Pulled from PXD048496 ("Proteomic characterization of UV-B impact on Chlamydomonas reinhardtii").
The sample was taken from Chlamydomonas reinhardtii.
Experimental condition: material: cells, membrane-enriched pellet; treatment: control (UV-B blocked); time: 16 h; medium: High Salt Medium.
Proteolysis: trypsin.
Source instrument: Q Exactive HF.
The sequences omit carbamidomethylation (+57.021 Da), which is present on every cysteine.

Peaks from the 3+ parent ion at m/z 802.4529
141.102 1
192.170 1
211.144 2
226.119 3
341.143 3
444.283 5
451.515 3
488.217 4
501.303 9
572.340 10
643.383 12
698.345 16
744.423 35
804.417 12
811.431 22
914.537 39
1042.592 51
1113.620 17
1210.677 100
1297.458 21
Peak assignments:
m/z 444.283: y4
m/z 501.303: y5 +G
m/z 572.340: y6 +A
m/z 643.383: y7 +A
m/z 744.423: y8 +T
m/z 914.537: y10 +GL
m/z 1042.592: y12 +GA
m/z 1113.620: y13 +A
m/z 1210.677: y14 +P
m/z 211.144: internal PL
m/z 226.119: internal PAG
m/z 341.143: internal APDG
m/z 488.217: internal PDGAF
Top candidate: LAPDGAFPLLVTPAGAGLTAAGPSLK (confidence 0.90)
Elemental formula: C111H181N27O32
Monoisotopic mass: 2404.3366 Da
Share of listed intensity explained: 79%
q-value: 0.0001
Organism: Chlamydomonas reinhardtii
Measured neutral mass: 2404.337 Da
Residues whose order the peaks leave open: L1-T12, G15-A16, G17-L18, P23-K26